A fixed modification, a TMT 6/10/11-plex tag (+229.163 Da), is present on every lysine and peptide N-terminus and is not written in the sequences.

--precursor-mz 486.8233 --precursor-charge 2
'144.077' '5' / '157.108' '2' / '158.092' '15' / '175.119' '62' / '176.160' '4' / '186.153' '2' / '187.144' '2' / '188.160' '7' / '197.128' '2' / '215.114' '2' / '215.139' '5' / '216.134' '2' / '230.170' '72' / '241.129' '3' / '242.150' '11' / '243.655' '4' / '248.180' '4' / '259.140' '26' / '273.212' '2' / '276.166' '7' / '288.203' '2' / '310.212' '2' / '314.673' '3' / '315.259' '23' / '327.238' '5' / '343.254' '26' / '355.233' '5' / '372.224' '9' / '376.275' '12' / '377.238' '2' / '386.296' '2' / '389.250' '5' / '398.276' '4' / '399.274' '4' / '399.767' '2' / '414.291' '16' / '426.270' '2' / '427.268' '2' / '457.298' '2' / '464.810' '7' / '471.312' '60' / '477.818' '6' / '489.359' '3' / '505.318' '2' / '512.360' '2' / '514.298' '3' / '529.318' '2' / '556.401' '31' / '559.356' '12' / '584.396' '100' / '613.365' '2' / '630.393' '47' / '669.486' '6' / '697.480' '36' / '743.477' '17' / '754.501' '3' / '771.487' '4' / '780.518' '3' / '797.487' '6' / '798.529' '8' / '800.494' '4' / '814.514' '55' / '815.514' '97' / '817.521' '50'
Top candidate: IAGIITR (confidence 50%) or LAGLLTR (confidence 50%)
Mass alone cannot separate the I and L versions.
Fragment annotation (top candidate):
| m/z | ion |
|---|---|
| 584.40 | b(4) |
| 230.17 | whole tag |
| 175.12 | y(1) |
| 471.31 | b(3) |
| 630.39 | y(6) |
| 697.48 | b(5) |
| 556.40 | a(4) |
| 343.25 | b(1) |
| 259.14 | y(2)-NH3 |
| 315.26 | a(1) |
| 414.29 | b(2) |
| 158.09 | y(1)-NH3 |
| 559.36 | y(5) |
| 242.15 | internal AGI |
| 372.22 | y(3)-NH3 |
| 798.53 | b(6) |
| 276.17 | y(2) |
| 477.82 | precursor-H2O²⁺ |
| 669.49 | a(5) |
| 355.23 | internal AGII |
| 389.25 | y(3) |
| 215.14 | internal IT |
| 780.52 | b(6)-H2O |
| 386.30 | a(2) |
| 613.37 | y(6)-NH3 |
| 197.13 | internal IT-H2O |
| 187.14 | internal IT-CO |
| 157.11 | y(1)-H2O |

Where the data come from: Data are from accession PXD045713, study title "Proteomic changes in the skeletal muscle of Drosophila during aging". Sample organism: Drosophila melanogaster. Conditions of this sample: run type: fraction series; strain: w1118; material: thorax (skeletal muscle), male; mixed conditions: age 1 week and 8 weeks; fraction: 9. The protease here was trypsin. The spectra come from Orbitrap Fusion, and fragmentation was by HCD.